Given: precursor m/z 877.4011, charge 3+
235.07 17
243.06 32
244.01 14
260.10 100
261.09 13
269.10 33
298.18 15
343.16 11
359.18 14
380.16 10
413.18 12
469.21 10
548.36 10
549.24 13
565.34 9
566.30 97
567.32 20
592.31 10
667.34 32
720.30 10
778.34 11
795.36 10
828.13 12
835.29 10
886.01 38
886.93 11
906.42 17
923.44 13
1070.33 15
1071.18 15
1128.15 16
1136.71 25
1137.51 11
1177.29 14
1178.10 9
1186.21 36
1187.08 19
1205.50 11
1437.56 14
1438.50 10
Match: unassigned
Measured neutral mass: 2629.181 Da

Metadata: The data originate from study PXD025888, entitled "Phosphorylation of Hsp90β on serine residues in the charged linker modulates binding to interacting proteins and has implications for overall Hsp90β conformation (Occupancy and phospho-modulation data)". Biological source: Homo sapiens. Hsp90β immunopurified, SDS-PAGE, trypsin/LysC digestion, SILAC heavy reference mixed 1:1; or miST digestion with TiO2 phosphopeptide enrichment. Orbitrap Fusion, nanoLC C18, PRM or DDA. Note that the instrument was Orbitrap Fusion. Fragment masses are of low resolution, good to about 0.5 m/z.